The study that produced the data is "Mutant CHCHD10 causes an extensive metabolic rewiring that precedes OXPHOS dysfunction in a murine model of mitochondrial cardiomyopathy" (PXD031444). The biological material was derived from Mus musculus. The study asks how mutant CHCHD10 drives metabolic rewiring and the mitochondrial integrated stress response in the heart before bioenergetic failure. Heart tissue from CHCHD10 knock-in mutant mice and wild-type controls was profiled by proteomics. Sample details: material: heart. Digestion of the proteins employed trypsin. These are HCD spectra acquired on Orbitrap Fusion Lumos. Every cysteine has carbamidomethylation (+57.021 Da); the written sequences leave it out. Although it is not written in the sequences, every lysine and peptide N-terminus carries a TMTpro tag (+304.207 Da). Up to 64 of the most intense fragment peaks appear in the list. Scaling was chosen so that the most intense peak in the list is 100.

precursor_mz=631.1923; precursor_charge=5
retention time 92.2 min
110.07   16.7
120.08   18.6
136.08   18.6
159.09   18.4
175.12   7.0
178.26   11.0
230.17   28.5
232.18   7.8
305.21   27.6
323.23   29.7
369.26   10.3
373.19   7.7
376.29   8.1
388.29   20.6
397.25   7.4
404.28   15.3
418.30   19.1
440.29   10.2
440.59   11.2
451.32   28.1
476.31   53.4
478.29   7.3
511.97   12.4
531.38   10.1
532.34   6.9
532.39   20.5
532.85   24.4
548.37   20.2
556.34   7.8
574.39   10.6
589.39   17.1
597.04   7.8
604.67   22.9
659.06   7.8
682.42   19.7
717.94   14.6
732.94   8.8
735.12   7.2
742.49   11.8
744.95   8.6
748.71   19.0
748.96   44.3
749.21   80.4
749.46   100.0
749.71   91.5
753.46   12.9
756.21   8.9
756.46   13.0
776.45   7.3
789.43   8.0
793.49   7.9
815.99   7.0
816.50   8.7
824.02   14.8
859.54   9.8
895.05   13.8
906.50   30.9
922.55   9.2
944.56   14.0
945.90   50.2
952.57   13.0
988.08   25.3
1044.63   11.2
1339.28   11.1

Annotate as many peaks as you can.
451.32 [y1 +K]; 548.37 [y2 +P]; 742.49 [y7^2]; 824.02 [y8^2 +Y]; 859.54 [y9^2 +A]; 895.05 [y10^2 +A]; 597.04 [y10^3]; 952.57 [y11^2 +D]; 988.08 [y12^2 +A]; 659.06 [y12^3]; 1044.63 [y13^2 +I]; 369.26 [b1^2 +K]; 476.31 [b3^2 +VD]; 532.85 [b4^2 +I]; 589.39 [b5^2 +I]; 682.42 [b7^2 +AD]; 717.94 [b8^2 +A]; 753.46 [b9^2 +A]; 744.95 [b9-NH3^2]; 120.08 [F immonium]; 136.08 [Y immonium]; 305.21 [cleaved tag]

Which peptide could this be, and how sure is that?
KVDIIADAAYSIFKRPK
ID confidence: very high

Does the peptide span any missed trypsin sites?
After K1 and K14; 2 in total.

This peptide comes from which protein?
Hydroxysteroid dehydrogenase-like protein 2 (Hsdl2, Q2TPA8), residues 220 to 236.